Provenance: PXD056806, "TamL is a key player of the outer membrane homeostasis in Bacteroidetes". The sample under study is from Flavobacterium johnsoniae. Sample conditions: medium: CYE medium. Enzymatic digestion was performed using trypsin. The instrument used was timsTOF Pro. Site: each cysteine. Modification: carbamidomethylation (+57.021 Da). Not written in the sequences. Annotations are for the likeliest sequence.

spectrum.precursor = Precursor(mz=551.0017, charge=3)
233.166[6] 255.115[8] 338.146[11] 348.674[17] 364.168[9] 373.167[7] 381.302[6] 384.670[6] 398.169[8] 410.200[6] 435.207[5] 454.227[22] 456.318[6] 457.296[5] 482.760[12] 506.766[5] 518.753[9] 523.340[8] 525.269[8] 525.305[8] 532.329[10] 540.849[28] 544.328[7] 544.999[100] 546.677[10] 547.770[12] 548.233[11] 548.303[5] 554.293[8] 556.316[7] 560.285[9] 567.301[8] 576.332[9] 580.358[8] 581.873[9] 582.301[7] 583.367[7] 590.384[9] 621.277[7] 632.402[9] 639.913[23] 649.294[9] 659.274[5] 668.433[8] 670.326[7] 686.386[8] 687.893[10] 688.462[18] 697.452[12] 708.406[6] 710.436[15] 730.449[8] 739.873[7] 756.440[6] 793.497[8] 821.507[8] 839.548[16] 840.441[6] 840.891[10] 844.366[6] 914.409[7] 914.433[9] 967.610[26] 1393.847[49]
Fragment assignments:
373.17: b3
454.23: b4-H2O
456.32: y4
532.33: y9-NH3++
540.85: y9++
545.00: p-H2O+++
581.87: y10-NH3++
590.38: y10++
639.91: y11++
687.89: b12-NH3++
839.55: y7
967.61: y8
1393.85: y12
Interpretation: EKDVVLQLNRPVIK
P(correct): 99%
PTMs: none
Molecular formula: C74H131N21O21
Calculated monoisotopic mass: 1649.9828 Da
Precursor error: +0.3 ppm
Explained intensity: 43%
Cleavages seen: 7 of 13
Taxon: Flavobacterium johnsoniae
Order taken from the database: E1-K2, L8-R10, P11-K14